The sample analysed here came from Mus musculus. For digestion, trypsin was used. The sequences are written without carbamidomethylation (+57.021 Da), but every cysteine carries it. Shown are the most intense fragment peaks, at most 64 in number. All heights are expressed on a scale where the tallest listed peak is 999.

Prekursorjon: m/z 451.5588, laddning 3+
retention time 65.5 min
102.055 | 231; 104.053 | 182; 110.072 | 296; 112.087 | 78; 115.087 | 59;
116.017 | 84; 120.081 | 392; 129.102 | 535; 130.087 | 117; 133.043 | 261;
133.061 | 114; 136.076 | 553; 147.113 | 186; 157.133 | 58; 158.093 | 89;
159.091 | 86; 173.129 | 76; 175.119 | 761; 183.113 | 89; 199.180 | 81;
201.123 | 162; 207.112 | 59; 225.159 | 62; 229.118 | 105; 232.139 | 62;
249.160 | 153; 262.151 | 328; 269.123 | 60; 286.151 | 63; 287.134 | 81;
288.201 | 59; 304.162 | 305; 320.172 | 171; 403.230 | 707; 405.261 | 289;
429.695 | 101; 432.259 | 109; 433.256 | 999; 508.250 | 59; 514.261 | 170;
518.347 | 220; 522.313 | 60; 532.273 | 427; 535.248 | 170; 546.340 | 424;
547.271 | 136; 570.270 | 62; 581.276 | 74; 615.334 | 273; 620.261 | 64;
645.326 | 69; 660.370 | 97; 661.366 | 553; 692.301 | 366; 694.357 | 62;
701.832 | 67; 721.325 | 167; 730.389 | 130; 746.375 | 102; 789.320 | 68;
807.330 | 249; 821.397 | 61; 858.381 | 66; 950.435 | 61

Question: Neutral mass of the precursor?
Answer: Multiplying (m/z − 1.00728) by 3 gives a neutral mass of 1351.655 Da.

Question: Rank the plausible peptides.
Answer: RYLIDCEVER, firm, 99%

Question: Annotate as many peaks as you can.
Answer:
- 102.055: immonium E
- 112.087: immonium R-NH3
- 133.043: immonium C(cam)
- 136.076: immonium Y
- 158.093: y1-NH3+
- 175.119: y1+
- 201.123: int. ID-CO
- 229.118: int. ID
- 286.151: y2-H2O+
- 287.134: y2-NH3+
- 304.162: y2+
- 320.172: b2+
- 403.230: y3+
- 405.261: a3+
- 433.256: b3+
- 508.250: y8-H2O++
- 514.261: y4-H2O+
- 518.347: a4+
- 532.273: y4+
- 546.340: b4+
- 661.366: b5+
- 692.301: y5+
- 789.320: y6-H2O+
- 807.330: y6+
- 821.397: b6+
- 950.435: b7+

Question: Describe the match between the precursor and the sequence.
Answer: Referenced to the computed m/z of 451.5591, the error is -0.6 ppm.

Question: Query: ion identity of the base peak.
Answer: m/z 433.256 represents b3+, namely the first 3 residues (RYL), charge 1+.

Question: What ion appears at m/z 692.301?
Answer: The annotation at m/z 692.301 is y5+, which stands for the last 5 residues (CEVER), charge 1+.